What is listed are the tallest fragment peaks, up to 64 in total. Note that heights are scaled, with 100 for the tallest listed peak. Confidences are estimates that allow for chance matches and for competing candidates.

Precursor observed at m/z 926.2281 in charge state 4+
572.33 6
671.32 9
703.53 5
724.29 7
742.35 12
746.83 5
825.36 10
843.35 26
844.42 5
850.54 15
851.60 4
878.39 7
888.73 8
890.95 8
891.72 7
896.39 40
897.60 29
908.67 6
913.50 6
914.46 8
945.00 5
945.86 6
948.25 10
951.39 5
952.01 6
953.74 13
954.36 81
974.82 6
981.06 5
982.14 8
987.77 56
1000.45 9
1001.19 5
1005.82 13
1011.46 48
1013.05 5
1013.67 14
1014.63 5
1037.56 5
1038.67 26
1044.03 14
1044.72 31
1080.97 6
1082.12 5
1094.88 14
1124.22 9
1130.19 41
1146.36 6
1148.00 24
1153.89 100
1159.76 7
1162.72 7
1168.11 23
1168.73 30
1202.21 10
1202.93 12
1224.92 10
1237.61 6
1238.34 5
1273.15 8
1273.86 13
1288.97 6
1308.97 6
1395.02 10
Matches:
1) TVEEIVATAPDGAIFNNAGQVLNHNLYFLQFAPK (prob. 0.99)
Modifications: none; Formula: C170H257N43O50; Mass error: -1.5 ppm; Matched intensity: 34%; Residues the ladder does not order: T1-V6, D11-A13, I14-F15, N17-A18, G19-Q20, V21-Y27, F28-K34
Annotation: b6 = 671.32, b7-H2O = 724.29, b7 = 742.35, b8-H2O = 825.36, b8 = 843.35, b8 isotope = 844.42, y7 = 850.54, y7 isotope = 851.60, b9-H2O = 896.39, b9 = 914.46, y16++ = 945.00, y26+++ = 953.74, y27+++ = 987.77, b20++ = 1000.45, b10 = 1011.46, y18++ = 1037.56, y19++ = 1094.88, y20++ or y32+++ = 1168.11, y21++ = 1224.92, y25++ = 1395.02

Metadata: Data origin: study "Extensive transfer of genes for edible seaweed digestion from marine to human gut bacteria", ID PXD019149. Derived from Bacteroides thetaiotaomicron. Protein digestion was performed with trypsin. Instrument and fragmentation method: LTQ Orbitrap Classic, CID. The fragment scans are low resolution (about ±0.5 m/z).